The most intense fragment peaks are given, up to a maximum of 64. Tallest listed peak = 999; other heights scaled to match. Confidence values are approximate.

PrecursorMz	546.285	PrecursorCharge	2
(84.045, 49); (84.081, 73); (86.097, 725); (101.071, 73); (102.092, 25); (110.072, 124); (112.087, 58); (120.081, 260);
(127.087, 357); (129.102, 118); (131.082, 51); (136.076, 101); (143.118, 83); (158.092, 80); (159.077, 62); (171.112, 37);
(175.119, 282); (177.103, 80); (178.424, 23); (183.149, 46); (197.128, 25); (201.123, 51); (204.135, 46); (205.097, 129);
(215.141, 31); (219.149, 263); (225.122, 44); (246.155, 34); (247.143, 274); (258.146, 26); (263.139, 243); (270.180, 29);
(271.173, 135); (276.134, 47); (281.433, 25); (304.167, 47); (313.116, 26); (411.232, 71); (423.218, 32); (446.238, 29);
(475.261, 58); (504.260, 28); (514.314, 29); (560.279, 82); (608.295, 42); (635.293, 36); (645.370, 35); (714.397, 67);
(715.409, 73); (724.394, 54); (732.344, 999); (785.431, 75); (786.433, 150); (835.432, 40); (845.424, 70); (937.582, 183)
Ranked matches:
  FVLPC(+57.02)ASAAR (very high, 98%)
Molecular formula: C48H78N14O13S; Calculated monoisotopic mass: 1090.5593 Da; Explained intensity: 52%; Bond coverage: 6 of 9; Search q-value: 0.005; Protein match: Lipid-A-disaccharide synthase (lpxB, Q9HXY8); Protein positions: 226-235; Observed mass: 1090.555 Da
Assignments: 86.097 = Imm-L/I; 112.087 = Imm-R-NH3; 120.081 = Imm-F; 131.082 = int. AS-CO; 158.092 = y1-NH3; 159.077 = int. AS; 175.119 = y1; 219.149 = a2; 246.155 = y2; 247.143 = b2; 423.218 = y8++; 475.261 = y5; 635.293 = y6; 732.344 = y7; 845.424 = y8

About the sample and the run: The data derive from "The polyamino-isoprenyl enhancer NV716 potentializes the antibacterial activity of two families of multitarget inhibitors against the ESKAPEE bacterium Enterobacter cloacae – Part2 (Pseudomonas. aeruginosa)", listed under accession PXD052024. The sample analysed here came from Pseudomonas aeruginosa BWHPSA046. The proteins had been digested by trypsin. Note that the instrument was Q Exactive Plus. Charge deconvolution was applied to those fragments whose charge was readable.